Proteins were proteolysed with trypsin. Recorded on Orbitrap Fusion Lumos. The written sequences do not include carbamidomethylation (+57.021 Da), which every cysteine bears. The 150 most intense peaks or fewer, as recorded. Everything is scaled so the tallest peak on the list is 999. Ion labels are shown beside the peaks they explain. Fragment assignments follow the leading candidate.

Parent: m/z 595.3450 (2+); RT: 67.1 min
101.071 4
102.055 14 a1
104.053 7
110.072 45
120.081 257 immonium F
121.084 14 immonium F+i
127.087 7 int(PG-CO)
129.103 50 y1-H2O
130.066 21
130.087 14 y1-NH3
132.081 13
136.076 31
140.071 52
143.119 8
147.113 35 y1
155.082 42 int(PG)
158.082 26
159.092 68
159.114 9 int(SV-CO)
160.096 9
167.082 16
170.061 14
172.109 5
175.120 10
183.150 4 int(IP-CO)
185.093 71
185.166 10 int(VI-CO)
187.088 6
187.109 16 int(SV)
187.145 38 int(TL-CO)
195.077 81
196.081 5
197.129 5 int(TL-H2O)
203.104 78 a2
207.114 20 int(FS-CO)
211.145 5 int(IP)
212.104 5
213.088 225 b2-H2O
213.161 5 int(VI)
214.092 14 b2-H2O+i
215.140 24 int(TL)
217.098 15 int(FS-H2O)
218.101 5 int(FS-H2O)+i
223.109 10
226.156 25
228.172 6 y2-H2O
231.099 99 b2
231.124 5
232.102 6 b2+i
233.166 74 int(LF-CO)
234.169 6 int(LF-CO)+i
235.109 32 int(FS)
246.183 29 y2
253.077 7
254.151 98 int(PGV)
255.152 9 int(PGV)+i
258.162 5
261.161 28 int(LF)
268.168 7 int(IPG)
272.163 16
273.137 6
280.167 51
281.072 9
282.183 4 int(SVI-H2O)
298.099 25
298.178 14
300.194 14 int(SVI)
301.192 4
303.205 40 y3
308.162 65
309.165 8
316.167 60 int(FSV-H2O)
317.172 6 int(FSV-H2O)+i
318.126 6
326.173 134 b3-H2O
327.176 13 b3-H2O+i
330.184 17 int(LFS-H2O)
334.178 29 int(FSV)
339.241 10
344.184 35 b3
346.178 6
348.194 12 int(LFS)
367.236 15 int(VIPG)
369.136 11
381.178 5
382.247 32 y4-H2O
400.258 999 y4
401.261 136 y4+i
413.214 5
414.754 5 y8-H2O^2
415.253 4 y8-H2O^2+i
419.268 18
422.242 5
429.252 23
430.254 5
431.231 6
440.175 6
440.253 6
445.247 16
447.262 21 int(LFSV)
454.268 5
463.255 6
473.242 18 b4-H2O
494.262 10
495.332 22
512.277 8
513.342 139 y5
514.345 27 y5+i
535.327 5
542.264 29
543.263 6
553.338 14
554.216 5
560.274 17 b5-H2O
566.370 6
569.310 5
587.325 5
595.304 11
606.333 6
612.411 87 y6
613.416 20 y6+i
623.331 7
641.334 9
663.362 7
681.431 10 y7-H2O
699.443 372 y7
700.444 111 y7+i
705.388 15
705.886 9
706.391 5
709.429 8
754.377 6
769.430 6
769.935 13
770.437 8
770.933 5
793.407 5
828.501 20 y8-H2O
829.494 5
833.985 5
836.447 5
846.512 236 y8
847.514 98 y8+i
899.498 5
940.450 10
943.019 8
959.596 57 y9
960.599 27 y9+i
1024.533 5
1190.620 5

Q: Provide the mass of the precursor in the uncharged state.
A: Evaluating 2 × (m/z − 1.00728) gives 1188.675 Da.

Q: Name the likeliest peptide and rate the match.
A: ETLFSVIPGVK
ID confidence: 0.99
Alternatives: -

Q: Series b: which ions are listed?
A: b2 and b3.